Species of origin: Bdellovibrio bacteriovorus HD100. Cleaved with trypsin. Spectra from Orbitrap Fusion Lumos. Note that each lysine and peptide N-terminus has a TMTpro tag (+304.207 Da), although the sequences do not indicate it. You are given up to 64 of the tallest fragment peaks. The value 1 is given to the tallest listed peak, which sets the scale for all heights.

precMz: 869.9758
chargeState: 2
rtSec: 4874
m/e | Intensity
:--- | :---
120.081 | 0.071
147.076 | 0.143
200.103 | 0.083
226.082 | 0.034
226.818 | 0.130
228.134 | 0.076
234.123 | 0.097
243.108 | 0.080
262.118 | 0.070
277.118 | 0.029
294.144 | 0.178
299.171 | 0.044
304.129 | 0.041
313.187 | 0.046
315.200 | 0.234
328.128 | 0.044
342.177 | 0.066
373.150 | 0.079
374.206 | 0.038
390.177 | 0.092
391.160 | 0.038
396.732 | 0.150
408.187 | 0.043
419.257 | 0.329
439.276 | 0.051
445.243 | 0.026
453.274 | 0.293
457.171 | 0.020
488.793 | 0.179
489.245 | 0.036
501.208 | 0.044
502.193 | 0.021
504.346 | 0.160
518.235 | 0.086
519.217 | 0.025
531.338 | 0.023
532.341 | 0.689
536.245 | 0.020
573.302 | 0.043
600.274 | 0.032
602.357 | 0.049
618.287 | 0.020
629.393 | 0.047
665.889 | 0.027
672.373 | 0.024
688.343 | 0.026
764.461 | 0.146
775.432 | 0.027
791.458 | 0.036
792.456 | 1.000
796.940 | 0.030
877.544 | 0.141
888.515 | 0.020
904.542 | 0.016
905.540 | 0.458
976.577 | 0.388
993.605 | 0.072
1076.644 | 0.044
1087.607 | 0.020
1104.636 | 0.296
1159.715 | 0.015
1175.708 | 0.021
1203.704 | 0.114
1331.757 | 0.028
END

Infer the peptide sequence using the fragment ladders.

Precursor: m/z 869.9758; charge: 2+; neutral mass: 1737.937 Da.

Here is the y series, read from the C-terminus and starting from water plus a proton (19.018):
y1 147.076: +128.058 = Q
y2 294.144: +147.068 = F
y3 408.187: +114.043 = N
y4 536.245: +128.058 = Q
The last y ion falls 1202.70 short of MH+, which corresponds to a gap (residues unknown)

b series read N-terminus first; origin at a proton (1.007):
b1 419.257: +418.250 = N with the terminal +304.21
b2 532.341: +113.084 = L/I
b3 629.393: +97.052 = P
b4 792.456: +163.063 = Y
b5 905.540: +113.084 = L/I
b6 976.577: +71.037 = A
b7 1104.636: +128.059 = Q
b8 1203.704: +99.068 = V
b9 1331.757: +128.053 = Q
Mass difference, last b ion to MH+ minus H2O: 389.18 = a gap (residues unknown)

NLPYIAQVQNFQ, calculated mass 1737.937 Da, is the peptide that was matched. The ladders do not distinguish L from I.

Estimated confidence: 99%
Fragment ions: 120.081 is F immonium, 147.076 is y1, 200.103 is internal-AQ, 228.134 is internal-QV, 234.123 is internal-NF-CO, 243.108 is internal-QN, 262.118 is internal-NF, 277.118 is y2-NH3, 294.144 is y2, 299.171 is internal-AQV, 313.187 is internal-IAQ, 342.177 is internal-VQN, 374.206 is internal-LPY, 390.177 is y3-H2O, 391.160 is y3-NH3, 408.187 is y3, 419.257 is b1, 445.243 is internal-PYIA, 489.245 is internal-VQNF, 504.346 is a2, 518.235 is y4-H2O, 519.217 is y4-NH3, 532.341 is b2, 536.245 is y4, 573.302 is internal-PYIAQ, 618.287 is y5-NH3, 629.393 is b3, 672.373 is internal-PYIAQV, 764.461 is a4, 775.432 is b4-NH3, 792.456 is b4, 877.544 is a5, 888.515 is b5-NH3, 905.540 is b5, 976.577 is b6, 1076.644 is a7, 1087.607 is b7-NH3, 1104.636 is b7, 1175.708 is a8, 1203.704 is b8, 1331.757 is b9